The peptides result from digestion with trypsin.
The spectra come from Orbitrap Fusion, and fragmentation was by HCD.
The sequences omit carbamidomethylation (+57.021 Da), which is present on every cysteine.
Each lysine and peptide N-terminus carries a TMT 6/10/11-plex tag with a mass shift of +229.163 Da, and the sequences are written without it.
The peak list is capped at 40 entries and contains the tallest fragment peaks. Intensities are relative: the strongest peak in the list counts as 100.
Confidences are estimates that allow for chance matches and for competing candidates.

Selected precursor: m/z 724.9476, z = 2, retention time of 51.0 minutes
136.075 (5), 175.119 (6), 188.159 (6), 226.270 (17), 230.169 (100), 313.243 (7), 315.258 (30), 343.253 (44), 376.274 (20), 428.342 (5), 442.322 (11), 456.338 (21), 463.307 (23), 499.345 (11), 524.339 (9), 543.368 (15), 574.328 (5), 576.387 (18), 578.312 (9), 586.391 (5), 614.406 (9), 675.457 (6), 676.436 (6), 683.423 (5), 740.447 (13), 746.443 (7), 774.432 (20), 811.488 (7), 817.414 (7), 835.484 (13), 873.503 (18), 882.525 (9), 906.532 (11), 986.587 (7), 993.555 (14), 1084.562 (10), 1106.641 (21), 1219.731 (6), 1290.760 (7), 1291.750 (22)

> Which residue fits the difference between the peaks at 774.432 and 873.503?
The separation is 99.071, consistent with valine (V) at residue mass 99.068.

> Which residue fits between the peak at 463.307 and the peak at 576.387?
The peaks are 113.080 apart, matching leucine or isoleucine (L/I) with residue mass 113.084.

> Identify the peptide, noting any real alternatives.
ILSACVLSK [99%]

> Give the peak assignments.
  230.169 whole tag
  315.258 a1
  343.253 b1
  376.274 y1
  428.342 a2
  456.338 b2
  463.307 y2
  543.368 b3
  576.387 y3
  614.406 b4
  675.457 y4
  746.443 a5
  774.432 b5
  835.484 y5
  873.503 b6
  906.532 y6
  986.587 b7
  993.555 y7
  1106.641 y8